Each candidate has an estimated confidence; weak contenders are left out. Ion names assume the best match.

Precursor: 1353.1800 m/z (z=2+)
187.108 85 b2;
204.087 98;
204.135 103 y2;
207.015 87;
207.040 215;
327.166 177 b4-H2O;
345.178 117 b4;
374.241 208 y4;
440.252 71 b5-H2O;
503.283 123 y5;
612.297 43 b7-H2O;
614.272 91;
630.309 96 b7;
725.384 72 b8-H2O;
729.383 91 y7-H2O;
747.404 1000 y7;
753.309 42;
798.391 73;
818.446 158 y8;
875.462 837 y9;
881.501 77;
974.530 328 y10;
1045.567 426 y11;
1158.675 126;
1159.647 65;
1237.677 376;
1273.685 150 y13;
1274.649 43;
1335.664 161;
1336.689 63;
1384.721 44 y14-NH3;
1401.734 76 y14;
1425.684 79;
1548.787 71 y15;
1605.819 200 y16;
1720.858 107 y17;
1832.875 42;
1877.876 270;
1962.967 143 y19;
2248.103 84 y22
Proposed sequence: SVASIGDINQDGFQDIAVGAPFEGLGK 0.99
PTMs: none
Molecular formula: C119H185N31O41
Monoisotopic mass: 2704.3344 Da
Precursor error: +4.1 ppm
Neutral mass: 2704.345 Da
Order not shown by the fragments: S1-V2, A3-S4, G6-D7, N9-Q10, D15-I16, P21-F22, G24-L25, G26-K27

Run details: Sample origin: Homo sapiens. The sample: strain: OVISE; material: cultured cells; genotype: ARID1A mutant with tet-inducible wild-type ARID1A; treatment: doxycycline (ARID1A induction); dose: 1 µg/ml; time: 96 h; medium: RPMI 1640 with 10% fetal calf serum. The data were collected using HCD fragmentation.